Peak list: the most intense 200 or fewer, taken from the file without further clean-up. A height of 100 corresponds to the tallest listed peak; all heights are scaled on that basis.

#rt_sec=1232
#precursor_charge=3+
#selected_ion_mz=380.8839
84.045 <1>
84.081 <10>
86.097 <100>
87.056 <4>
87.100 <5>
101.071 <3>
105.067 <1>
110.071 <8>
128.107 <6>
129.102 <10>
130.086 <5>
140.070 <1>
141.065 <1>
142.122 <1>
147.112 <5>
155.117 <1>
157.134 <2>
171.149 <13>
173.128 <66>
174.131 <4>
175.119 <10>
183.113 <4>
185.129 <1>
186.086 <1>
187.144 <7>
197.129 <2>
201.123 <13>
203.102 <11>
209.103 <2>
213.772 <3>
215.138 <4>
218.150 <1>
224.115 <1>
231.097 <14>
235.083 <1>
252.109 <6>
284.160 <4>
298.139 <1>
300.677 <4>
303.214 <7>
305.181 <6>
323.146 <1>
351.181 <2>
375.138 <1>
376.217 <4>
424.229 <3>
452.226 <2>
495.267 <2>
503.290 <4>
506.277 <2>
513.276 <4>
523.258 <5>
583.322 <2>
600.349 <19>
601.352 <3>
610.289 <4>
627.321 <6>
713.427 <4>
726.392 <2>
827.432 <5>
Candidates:
- ISITVNHASAK (99%)
PTMs: none
Molecular formula: C49H85N15O16
Calculated mass: 1139.6299 Da
Matched intensity: 68%
Bonds covered: 9 of 10
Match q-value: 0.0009
Precursor neutral mass: 1139.630 Da
Residues whose order the peaks leave open: I1-S2
Peak identities: 84.081 is immonium K-NH3 | 86.097 is immonium L/I | 87.056 is immonium N | 87.100 is immonium L/I 13C | 110.071 is immonium H | 129.102 is y1-H2O+ | 130.086 is y1-NH3+ | 147.112 is y1+ | 173.128 is a2+ | 174.131 is a2+ 13C | 183.113 is b2-H2O+ | 187.144 is internal-IT-CO | 197.129 is internal-IT-H2O | 201.123 is b2+ | 209.103 is internal-HA | 215.138 is internal-IT | 218.150 is y2+ | 224.115 is internal-NH-CO | 252.109 is internal-NH | 305.181 is y3+ | 323.146 is internal-NHA | 376.217 is y4+ | 452.226 is internal-TVNH | 495.267 is y5-H2O+ | 513.276 is y5+ | 610.289 is y6-NH3+ | 627.321 is y6+ | 726.392 is y7+ | 827.432 is y8+

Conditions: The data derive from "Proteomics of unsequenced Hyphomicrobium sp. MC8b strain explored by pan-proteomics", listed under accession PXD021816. Taxon: Hyphomicrobium sp. MC8b. Conditions of this sample: strain: MC8b; material: cells; medium: mineral minimal medium; time: exponential phase; genome: PRJEB40967. Peptides were generated by digestion with trypsin. Acquisition was done on Q Exactive HF.